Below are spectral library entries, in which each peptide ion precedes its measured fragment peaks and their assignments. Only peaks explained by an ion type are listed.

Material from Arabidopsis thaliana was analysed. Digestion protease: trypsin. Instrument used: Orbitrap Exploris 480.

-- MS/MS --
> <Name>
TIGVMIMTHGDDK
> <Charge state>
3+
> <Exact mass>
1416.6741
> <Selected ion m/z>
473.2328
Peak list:
'104.054','2964' = imm. M
'110.074','1300' = imm. H
'147.113','692' = y1
'187.144','10000' = a2
'197.127','332' = b2-H2O
'215.139','767' = b2
'245.134','612' = internal-MI
'262.139','979' = y2
'272.162','314' = b3
'288.139','869' = internal-GVM
'310.113','238' = internal-HGD
'434.189','1114' = y4
'571.244','1327' = y5
'672.298','1693' = y6
'803.334','1987' = y7
'916.426','1123' = y8
Match probability: 0.99

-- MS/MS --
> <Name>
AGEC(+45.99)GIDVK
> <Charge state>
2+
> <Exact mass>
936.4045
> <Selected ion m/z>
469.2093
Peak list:
'102.055','6364' = imm. E
'147.113','3377' = y1
'246.181','5342' = y2
'320.111','522' = internal-C(+45.99)GI
'336.068','638' = internal-GEC(+45.99)
'361.208','4675' = y3
'435.137','2064' = internal-C(+45.99)GID
'474.294','710' = y4
'531.313','4845' = y5
'680.310','10000' = y6
'809.353','2667' = y7
'866.374','6456' = y8
Match probability: 0.99

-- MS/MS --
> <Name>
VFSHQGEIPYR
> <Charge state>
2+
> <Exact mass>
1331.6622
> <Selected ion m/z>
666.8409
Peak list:
'110.071','4453' = imm. H
'120.079','3242' = imm. F
'136.076','849' = imm. Y
'175.119','2723' = y1
'219.150','2294' = a2
'247.144','636' = b2
'418.207','1041' = y3-NH3
'435.235','3726' = y3
'453.221','619' = b4-H2O
'548.319','2434' = y4
'608.790','736' = y10-NH3²⁺
'734.383','8872' = y6
'785.366','1216' = b7
'845.423','1368' = y7-NH3
'862.446','10000' = y7
'898.444','1301' = b8
'999.505','6963' = y8
'1086.534','4508' = y9
Match probability: 0.99

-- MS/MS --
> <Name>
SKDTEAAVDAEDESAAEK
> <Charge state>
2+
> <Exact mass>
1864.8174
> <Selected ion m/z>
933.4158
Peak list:
'129.103','6729' = y1-H2O
'216.134','3960' = b2
'276.155','1876' = y2
'331.164','2161' = b3
'505.264','3833' = y5
'543.249','2272' = b5-H2O
'632.300','2881' = b6
'749.330','2335' = y7
'949.399','3738' = y9
'1064.436','10000' = y10
'1163.517','7007' = y11
'1234.546','9146' = y12
'1305.586','9058' = y13
Match probability: 0.99

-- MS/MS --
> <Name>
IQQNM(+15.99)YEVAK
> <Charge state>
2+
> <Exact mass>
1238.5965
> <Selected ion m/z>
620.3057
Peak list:
'136.076','689' = imm. Y
'147.113','5206' = y1
'200.138','1339' = y2-H2O
'214.155','1126' = a2
'218.150','7851' = y2
'225.123','4784' = b2-NH3
'242.149','8591' = b2
'257.125','964' = internal-QQ
'262.086','1107' = internal-NM(+15.99)
'293.113','677' = internal-YE
'317.219','3687' = y3
'390.145','996' = internal-QNM(+15.99)
'428.252','770' = y4-H2O
'440.147','503' = internal-M(+15.99)YE
'446.260','2923' = y4
'609.324','5117' = y5
'692.359','1572' = y6-CH4SO
'756.358','2571' = y6
'806.405','4998' = y7-CH4SO
'870.403','7027' = y7
'934.462','8337' = y8-CH4SO
'980.453','2308' = y8-H2O
'981.434','5290' = y8-NH3
'998.462','10000' = y8
'1062.526','1110' = y9-CH4SO
'1108.510','8660' = y9-H2O
'1109.497','2881' = y9-NH3
'1126.525','1159' = y9
Match probability: 0.99

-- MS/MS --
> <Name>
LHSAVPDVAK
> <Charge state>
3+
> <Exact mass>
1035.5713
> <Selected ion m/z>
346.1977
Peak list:
'110.071','4299' = imm. H
'130.084','1656' = y1-NH3
'147.112','5288' = y1
'213.086','6084' = internal-PD
'218.150','4751' = y2
'251.151','7695' = b2
'265.152','10000' = y5²⁺
'312.156','4834' = internal-VPD
'320.173','2223' = b3-H2O
'355.197','1174' = internal-SAVP
'383.192','1659' = internal-AVPD
'391.207','6919' = b4-H2O
'395.204','1509' = internal-HSAV
'409.219','6514' = b4
'432.246','4990' = y4
'480.290','1639' = a5
'508.290','4993' = b5
'529.300','9062' = y5
Match probability: 0.99